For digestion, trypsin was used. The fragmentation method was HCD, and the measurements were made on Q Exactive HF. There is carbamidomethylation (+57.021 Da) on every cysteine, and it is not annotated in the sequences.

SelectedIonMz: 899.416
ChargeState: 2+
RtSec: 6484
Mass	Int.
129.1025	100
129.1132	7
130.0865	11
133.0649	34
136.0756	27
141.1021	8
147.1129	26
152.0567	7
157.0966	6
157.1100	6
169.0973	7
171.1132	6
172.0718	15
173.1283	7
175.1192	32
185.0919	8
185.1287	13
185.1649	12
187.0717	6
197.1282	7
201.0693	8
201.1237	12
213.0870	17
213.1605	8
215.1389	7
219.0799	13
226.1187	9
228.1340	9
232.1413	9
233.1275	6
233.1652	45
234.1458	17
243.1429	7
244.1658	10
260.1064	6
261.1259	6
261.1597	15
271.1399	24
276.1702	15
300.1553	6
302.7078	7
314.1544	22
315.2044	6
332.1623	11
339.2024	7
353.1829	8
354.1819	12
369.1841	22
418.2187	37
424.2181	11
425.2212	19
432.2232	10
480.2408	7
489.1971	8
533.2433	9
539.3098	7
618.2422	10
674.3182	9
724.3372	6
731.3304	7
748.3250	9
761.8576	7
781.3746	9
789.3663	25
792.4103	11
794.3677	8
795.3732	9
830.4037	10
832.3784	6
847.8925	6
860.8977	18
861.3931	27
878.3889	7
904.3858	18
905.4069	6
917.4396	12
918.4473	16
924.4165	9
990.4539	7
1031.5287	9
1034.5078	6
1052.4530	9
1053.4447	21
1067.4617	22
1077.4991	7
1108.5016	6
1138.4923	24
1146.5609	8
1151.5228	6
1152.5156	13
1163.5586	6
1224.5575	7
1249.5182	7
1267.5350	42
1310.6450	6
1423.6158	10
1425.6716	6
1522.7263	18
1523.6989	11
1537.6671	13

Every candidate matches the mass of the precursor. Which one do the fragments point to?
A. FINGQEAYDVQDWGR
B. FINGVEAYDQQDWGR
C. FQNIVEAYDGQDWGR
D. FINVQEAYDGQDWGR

Answer: B
Series b and y, matched ions: 8 for A, 13 for B, 6 for C and 8 for D.

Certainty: 99%
Annotated peaks: y_1 = 175.1192; y_2 = 232.1413; y_3 = 418.2187; y_4 = 533.2433; y_6 = 789.3663; y_7 = 904.3858; y_8 = 1067.4617; y_9 = 1138.4923; y_10 = 1267.5350; y_12 = 1423.6158; y_13 = 1537.6671; b_2 = 261.1597; b_4 = 432.2232; y_1-18 = 157.1100; y_10-18 = 1249.5182; a_2 = 233.1652; internal NGV = 271.1399; internal VEA = 300.1553; imm(R) = 129.1132; imm(Y) = 136.0756